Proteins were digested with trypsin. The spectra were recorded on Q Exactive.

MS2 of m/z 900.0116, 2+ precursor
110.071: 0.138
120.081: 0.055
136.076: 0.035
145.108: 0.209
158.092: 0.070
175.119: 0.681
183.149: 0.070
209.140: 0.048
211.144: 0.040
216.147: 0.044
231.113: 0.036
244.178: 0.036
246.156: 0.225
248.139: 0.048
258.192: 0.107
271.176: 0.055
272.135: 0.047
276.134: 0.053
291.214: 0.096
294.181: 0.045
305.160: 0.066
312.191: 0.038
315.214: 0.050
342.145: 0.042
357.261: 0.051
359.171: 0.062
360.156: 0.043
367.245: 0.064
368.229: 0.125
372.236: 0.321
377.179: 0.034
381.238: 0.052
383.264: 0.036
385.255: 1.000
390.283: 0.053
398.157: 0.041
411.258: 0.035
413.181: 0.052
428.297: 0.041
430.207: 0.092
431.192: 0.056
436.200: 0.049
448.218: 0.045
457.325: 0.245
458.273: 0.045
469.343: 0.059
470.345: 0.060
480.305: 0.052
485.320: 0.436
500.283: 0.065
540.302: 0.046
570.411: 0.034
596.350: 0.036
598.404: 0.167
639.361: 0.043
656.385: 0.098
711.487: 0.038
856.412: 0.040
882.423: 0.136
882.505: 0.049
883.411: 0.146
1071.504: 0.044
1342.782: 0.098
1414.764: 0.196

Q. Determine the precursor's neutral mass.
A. Using (m/z − 1.00728) × 2, the mass is 1798.009 Da.

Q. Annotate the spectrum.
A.
  175.119 y1 +R
  385.255 y3 +PL
  500.283 y4 +D
  656.385 y5 +R
  258.192 b1 +(itraq4)-I
  372.236 b2 +N
  485.320 b3 +I
  598.404 b4 +I
  711.487 b5 +L
  1414.764 b11
  158.092 y1-NH3
  271.176 y2-NH3
  367.245 y3-H2O
  368.229 y3-NH3
  639.361 y5-NH3
  1071.504 y9-NH3
  457.325 a3
  570.411 a4
  183.149 int PL-CO
  211.144 int PL
  272.135 int DR
  145.108 whole tag

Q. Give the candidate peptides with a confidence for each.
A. (itraq4)-INIILSETDRDPLR
Confidence: 99%

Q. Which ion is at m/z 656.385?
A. m/z 656.385 is due to y5, that is, the last 5 residues (RDPLR), charge 1+.

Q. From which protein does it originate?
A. NIF3-like protein 1 (Nif3l1, Q9EQ80), residues 361 to 374.

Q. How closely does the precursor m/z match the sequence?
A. Calculation gives m/z 900.0108, hence an error of +0.9 ppm.

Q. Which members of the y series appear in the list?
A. y1, y3, y4 and y5.